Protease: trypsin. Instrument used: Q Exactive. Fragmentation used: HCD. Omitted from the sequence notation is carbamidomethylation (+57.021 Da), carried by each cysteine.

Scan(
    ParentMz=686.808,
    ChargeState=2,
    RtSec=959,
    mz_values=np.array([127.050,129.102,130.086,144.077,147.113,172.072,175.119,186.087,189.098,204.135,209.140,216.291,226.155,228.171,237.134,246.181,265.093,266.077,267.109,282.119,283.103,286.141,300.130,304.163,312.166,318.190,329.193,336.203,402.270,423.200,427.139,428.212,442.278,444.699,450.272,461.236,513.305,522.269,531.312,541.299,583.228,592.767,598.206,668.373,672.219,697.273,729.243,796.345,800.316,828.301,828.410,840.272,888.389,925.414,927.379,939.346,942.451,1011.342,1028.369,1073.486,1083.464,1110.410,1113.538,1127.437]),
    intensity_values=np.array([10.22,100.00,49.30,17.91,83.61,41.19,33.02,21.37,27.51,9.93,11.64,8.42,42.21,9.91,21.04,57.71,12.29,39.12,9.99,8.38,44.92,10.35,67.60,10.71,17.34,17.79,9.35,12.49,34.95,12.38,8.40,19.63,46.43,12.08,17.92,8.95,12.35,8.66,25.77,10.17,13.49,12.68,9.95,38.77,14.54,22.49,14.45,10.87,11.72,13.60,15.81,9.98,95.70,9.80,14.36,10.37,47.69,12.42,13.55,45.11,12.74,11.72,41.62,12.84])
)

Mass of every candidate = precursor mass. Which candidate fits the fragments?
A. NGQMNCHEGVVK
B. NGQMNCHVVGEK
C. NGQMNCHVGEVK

Answer: A
Ion types: b and y; matched: 12 for A, 8 for B and 10 for C.

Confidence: 99%
Identified fragments:
m/z 129.102: y1-H2O
m/z 147.113: y1
m/z 300.130: b3
m/z 246.181: y2
m/z 130.086: y1-NH3
m/z 942.451: y8
m/z 1073.486: y9
m/z 283.103: b3-NH3
m/z 172.072: b2
m/z 668.373: y6
m/z 402.270: y4
m/z 531.312: y5
m/z 186.087: int GQ
m/z 144.077: a2
m/z 828.410: y7
m/z 1028.369: b9
m/z 1127.437: b10
m/z 592.767: y10-NH3^2
m/z 1011.342: b9-NH3
m/z 423.200: int HEGV
m/z 513.305: y5-H2O
m/z 1110.410: b10-NH3
m/z 286.141: int EGV
m/z 267.109: int HE
m/z 228.171: y2-H2O
m/z 925.414: y8-NH3
m/z 427.139: int CHE
m/z 282.119: b3-H2O